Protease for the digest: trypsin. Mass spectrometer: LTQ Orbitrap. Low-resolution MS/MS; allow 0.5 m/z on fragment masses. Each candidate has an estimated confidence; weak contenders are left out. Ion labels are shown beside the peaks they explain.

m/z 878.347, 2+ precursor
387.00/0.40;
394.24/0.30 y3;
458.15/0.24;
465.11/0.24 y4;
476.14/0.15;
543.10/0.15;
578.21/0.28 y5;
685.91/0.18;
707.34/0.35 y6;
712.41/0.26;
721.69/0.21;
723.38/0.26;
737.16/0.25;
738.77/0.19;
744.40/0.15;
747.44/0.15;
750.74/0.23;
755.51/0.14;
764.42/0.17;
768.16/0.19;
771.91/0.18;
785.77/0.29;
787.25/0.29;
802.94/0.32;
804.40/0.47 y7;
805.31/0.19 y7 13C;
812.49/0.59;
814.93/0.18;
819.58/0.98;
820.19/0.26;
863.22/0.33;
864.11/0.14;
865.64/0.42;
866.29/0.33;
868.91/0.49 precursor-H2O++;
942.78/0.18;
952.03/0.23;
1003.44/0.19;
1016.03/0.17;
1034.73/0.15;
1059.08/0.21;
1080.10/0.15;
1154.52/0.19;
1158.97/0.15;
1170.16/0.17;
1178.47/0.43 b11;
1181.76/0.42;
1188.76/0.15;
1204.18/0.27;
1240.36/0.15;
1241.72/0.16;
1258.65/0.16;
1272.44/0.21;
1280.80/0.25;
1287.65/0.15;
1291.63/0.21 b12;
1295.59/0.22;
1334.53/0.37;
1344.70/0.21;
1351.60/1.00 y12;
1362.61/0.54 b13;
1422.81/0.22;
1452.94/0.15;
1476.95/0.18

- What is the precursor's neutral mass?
  That works out to 1754.679 Da: (m/z − 1.00728) × 2.

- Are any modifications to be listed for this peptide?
  Yes, the peptide has oxidation on M7 and oxidation on M15.

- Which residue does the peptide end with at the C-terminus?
  N, that is, asparagine.

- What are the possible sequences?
  DMSAPTM[Oxidation]DSPELANM[Oxidation]N, probability 98%

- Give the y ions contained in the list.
  y3, y4, y5, y6, y7 and y12.

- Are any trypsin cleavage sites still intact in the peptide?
  Missed cleavages: none.

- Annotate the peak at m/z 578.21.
  You are looking at y5 at m/z 578.21, which corresponds to the last 5 residues (LANMN), charge 1+.

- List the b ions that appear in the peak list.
  b11, b12 and b13.